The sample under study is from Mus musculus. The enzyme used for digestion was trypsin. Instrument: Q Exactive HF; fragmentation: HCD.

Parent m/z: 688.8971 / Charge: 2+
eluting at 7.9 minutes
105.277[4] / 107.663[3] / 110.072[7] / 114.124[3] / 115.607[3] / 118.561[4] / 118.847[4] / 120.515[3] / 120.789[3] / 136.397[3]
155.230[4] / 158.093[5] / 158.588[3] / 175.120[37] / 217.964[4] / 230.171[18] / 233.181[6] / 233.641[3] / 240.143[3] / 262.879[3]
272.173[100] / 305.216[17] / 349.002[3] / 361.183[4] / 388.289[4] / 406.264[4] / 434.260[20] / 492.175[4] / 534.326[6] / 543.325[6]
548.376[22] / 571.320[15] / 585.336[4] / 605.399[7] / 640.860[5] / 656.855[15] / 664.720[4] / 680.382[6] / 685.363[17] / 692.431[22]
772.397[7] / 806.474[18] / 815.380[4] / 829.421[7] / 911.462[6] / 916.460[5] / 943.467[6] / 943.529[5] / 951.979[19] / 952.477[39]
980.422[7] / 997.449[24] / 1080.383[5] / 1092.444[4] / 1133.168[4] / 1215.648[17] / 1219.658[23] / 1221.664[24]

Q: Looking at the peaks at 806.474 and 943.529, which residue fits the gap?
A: The separation is 137.055, consistent with histidine (H) at residue mass 137.059.

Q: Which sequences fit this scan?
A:
* [TMTpro]-EHNSGPK[TMTpro] | 95%

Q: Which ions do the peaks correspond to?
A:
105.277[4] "?" / 107.663[3] "?" / 110.072[7] "Imm-H" / 114.124[3] "?" / 115.607[3] "?" / 118.561[4] "?" / 118.847[4] "?" / 120.515[3] "?" / 120.789[3] "?" / 136.397[3] "?"
155.230[4] "?" / 158.093[5] "?" / 158.588[3] "?" / 175.120[37] "?" / 217.964[4] "?" / 230.171[18] "?" / 233.181[6] "?" / 233.641[3] "?" / 240.143[3] "?" / 262.879[3] "?"
272.173[100] "?" / 305.216[17] "whole tag" / 349.002[3] "?" / 361.183[4] "?" / 388.289[4] "?" / 406.264[4] "a1" / 434.260[20] "b1" / 492.175[4] "?" / 534.326[6] "?" / 543.325[6] "a2"
548.376[22] "y2" / 571.320[15] "b2" / 585.336[4] "?" / 605.399[7] "y3" / 640.860[5] "?" / 656.855[15] "?" / 664.720[4] "?" / 680.382[6] "p-NH3^2" / 685.363[17] "b3" / 692.431[22] "y4"
772.397[7] "b4" / 806.474[18] "y5" / 815.380[4] "?" / 829.421[7] "b5" / 911.462[6] "?" / 916.460[5] "?" / 943.467[6] "?" / 943.529[5] "y6" / 951.979[19] "?" / 952.477[39] "?"
980.422[7] "?" / 997.449[24] "?" / 1080.383[5] "?" / 1092.444[4] "?" / 1133.168[4] "?" / 1215.648[17] "?" / 1219.658[23] "?" / 1221.664[24] "?"

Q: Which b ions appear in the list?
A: b1, b2, b3, b4 and b5.

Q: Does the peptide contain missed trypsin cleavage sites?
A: None present.

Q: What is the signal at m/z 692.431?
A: m/z 692.431 is y4: the last 4 residues (SGPK), charge 1+.